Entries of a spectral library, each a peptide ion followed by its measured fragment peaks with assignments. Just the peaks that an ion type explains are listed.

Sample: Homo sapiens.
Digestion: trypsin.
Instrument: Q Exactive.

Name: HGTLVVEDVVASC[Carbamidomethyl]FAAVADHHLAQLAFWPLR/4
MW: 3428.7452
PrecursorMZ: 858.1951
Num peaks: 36
101.071 9 Q immonium
102.055 7 E immonium
110.072 14 H immonium
120.081 49 F immonium
133.044 14 C(cam) immonium
159.092 10 W immonium
175.120 8 y1
245.077 26 int. ED
248.069 8 int. SC[Carbamidomethyl]
344.146 24 int. VED
385.255 34 y3
475.749 13 b9++
508.287 36 b5
525.287 13 b10++
607.353 44 b6
718.404 12 y5
736.401 11 b7
744.908 8 y12++
789.437 20 y6
851.425 100 b8
887.477 8 y15++
902.520 9 y7
922.995 9 y16++
932.483 8 b9-H2O
950.496 75 b9
1030.588 12 y8
1032.039 13 y18++
1049.563 24 b10
1101.621 9 y9
1102.620 11 y9 isotope
1120.594 9 b11
1155.573 22 y20++
1156.074 39 b22-H2O++
1191.101 10 y21++
1191.604 23 b23-H2O++
1214.687 8 y10
Match confidence: near certain, 99%

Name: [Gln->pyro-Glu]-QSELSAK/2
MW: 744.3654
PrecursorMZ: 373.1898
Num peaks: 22
101.071 4 Q immonium
102.055 50 E immonium
129.102 44 y1-H2O
130.086 33 y1-NH3
131.081 5 int. SA-CO
147.113 73 y1
159.076 5 int. SA
171.076 27 a2
181.061 8 b2-H2O
189.087 2 int. SE-CO
199.071 23 b2
200.139 5 y2-H2O
201.123 7 y2-NH3
217.082 2 int. SE
218.150 35 y2
305.182 100 y3
310.104 11 b3-H2O
328.115 11 b3
400.255 4 y4-H2O
418.266 28 y4
529.299 14 y5-H2O
547.307 7 y5
Match confidence: near certain, 99%